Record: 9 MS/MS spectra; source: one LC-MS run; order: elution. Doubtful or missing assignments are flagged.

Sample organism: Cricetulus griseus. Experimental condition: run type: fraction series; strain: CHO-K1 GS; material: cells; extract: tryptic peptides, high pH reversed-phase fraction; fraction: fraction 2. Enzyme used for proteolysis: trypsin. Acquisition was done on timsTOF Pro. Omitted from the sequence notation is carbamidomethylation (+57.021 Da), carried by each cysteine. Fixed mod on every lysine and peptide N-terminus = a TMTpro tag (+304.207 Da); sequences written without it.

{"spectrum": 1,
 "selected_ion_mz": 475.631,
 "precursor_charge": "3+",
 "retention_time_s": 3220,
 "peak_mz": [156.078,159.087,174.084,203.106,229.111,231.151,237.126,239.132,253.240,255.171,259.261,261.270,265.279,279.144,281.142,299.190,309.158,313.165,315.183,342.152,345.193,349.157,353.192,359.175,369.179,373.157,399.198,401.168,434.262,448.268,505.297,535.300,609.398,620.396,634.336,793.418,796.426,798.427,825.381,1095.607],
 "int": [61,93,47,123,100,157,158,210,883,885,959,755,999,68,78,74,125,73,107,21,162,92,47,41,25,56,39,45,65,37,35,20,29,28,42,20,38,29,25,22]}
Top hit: none found

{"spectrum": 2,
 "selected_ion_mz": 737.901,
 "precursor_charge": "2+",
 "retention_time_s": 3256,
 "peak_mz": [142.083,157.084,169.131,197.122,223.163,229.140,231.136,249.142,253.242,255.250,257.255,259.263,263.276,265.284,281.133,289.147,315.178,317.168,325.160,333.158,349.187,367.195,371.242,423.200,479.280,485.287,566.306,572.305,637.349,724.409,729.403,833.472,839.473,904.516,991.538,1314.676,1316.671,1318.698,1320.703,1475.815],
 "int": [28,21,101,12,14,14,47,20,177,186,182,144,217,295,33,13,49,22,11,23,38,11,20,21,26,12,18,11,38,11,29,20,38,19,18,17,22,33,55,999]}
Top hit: no reliable match

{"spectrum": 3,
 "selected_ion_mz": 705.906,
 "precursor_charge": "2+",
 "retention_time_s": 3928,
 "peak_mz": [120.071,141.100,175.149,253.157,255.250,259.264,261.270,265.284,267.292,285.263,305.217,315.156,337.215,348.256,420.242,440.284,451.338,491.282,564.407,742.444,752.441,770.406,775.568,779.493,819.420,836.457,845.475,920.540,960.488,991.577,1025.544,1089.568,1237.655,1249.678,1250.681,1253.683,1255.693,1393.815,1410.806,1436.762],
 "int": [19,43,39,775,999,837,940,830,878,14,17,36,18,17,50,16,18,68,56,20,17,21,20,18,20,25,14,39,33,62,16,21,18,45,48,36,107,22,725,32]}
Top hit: DPDSQIK
P(correct): 50%
Ions assigned:
1410.806  prec
991.577  y6
564.407  y2
420.242  b1
960.488  b6
779.493  y4
305.217  tag ion

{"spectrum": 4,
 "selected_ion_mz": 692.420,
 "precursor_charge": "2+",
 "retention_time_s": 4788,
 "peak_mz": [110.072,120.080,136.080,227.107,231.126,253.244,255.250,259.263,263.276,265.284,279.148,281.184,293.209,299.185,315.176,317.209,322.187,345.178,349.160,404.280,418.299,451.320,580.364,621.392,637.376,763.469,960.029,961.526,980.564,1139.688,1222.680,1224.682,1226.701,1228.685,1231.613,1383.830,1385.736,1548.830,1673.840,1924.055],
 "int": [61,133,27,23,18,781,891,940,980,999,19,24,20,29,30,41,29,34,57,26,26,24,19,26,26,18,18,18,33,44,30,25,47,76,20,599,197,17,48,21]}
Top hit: unknown

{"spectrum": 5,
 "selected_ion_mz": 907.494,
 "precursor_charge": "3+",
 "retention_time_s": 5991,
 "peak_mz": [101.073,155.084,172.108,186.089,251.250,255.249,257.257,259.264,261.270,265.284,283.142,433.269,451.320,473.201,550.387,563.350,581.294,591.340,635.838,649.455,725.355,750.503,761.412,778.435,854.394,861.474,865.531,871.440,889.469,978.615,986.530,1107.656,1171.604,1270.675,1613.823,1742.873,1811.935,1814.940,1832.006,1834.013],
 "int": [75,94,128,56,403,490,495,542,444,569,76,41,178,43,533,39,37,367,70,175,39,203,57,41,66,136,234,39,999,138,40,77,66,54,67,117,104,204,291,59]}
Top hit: no reliable match

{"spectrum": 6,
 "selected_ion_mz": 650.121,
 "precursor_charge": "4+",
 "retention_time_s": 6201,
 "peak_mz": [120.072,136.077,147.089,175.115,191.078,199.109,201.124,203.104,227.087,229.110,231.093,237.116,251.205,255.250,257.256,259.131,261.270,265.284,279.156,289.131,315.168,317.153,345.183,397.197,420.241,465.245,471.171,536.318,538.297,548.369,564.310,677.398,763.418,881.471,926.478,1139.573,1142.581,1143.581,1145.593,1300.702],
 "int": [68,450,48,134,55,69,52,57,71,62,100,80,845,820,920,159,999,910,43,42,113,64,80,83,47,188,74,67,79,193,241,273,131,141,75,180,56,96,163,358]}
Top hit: none found

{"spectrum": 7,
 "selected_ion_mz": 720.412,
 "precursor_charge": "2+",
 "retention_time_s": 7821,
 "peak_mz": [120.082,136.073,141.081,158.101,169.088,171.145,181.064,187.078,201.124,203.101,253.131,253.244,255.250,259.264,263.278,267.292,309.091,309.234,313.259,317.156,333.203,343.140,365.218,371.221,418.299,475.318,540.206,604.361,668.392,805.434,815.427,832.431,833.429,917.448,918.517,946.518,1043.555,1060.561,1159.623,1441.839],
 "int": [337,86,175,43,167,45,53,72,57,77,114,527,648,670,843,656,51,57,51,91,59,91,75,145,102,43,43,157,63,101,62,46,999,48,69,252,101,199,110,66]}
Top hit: no reliable match

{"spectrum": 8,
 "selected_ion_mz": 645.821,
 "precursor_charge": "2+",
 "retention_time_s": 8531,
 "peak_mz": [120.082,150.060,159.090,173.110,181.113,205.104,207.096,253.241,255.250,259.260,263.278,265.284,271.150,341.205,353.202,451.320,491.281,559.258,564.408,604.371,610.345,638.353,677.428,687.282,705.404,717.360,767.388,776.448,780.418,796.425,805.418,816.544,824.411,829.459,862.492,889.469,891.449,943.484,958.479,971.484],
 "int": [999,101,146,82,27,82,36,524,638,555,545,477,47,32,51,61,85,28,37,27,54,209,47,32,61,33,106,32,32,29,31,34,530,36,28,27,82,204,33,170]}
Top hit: unassigned

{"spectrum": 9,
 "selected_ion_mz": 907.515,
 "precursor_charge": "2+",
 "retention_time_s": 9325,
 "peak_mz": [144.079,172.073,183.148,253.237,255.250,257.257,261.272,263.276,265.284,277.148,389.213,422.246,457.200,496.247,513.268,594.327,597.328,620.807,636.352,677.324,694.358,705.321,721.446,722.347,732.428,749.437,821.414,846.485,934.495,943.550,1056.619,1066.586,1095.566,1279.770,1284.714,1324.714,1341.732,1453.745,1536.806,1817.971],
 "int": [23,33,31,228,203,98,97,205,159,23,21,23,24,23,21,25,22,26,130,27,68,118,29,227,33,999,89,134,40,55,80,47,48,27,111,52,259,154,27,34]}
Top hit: unidentified